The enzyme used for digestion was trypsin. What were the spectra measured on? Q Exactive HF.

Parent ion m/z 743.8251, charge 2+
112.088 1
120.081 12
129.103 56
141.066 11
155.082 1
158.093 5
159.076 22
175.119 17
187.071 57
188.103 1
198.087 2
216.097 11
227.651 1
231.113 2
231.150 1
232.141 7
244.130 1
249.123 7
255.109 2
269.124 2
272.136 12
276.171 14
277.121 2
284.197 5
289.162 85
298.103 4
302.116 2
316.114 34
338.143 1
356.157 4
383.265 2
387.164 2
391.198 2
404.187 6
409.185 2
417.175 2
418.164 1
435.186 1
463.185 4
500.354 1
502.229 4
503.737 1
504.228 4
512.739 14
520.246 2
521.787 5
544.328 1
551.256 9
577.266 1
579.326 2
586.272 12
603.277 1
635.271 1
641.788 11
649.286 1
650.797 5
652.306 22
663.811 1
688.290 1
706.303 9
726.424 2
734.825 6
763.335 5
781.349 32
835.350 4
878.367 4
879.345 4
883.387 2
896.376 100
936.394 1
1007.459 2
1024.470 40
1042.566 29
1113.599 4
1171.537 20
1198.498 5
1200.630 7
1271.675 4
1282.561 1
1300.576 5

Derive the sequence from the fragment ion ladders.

From precursor m/z 743.8251 and charge 2+, the neutral mass comes to 1485.636 Da.

y series, read from the C-terminus, starting from water plus a proton (19.018):
y1 175.119: +156.101 = R
y2 289.162: +114.043 = N
y3 404.187: +115.025 = D
y4 551.256: +147.069 = F
y5 652.306: +101.050 = T
y6 781.349: +129.043 = E
y7 896.376: +115.027 = D
y8 1024.470: +128.094 = K
y9 1171.537: +147.067 = F
y10 1300.576: +129.039 = E
From the last y ion to the whole peptide (MH+): 186.07 = tentatively W, or A + D, or E + G, order unknown

The b ions, taken from the N-terminus, build up from a proton (1.007):
b(n) 187.071: +186.064 = tentatively W, or A + D, or E + G, order unknown
b(n) 316.114: +129.043 = E
b(n) 463.185: +147.071 = F
b(n) 706.303: +243.118 = tentatively D + K, or G + W, or R + S, order unknown
b(n) 835.350: +129.047 = E
b(n) 936.394: +101.044 = T
b(n) 1198.498: +262.104 = tentatively D + F, order unknown
Subtract the last b ion from the whole peptide (MH+, less water): 270.13 = tentatively N + R, order unknown

The steps fix <gap 186.064>EFKDETFDNR, where a mass stands for residues that they leave open.

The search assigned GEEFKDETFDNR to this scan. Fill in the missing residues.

186.064 Da is GE, whose residues add up to 186.064.
Total: 1485.637 Da calculated, 1485.636 Da from the precursor.

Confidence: very high
Marked peaks: imm. R-NH3 at 112.088, imm. F at 120.081, y1-NH3 at 158.093, a2 at 159.076, y1 at 175.119, b2 at 187.071, internal TF-H2O at 231.113, internal KD at 244.130, internal TF at 249.123, y2-NH3 at 272.136, internal FK at 276.171, internal EF at 277.121, y2 at 289.162, b3-H2O at 298.103, b3 at 316.114, y3-NH3 at 387.164, internal FKD at 391.198, y3 at 404.187, a4 at 435.186, b4 at 463.185, y8-H2O^2 at 503.737, y8-NH3^2 at 504.228, y8^2 at 512.739, y4 at 551.256, y9-H2O^2 at 577.266, y9^2 at 586.272, y10-H2O^2 at 641.788, y10^2 at 650.797, y5 at 652.306, b6-H2O at 688.290, b6 at 706.303, precursor-H2O^2 at 734.825, y6-H2O at 763.335, y6 at 781.349, b7 at 835.350, y7-H2O at 878.367, y7-NH3 at 879.345, y7 at 896.376, b8 at 936.394, y8 at 1024.470, y9 at 1171.537, b10 at 1198.498, y10-H2O at 1282.561, y10 at 1300.576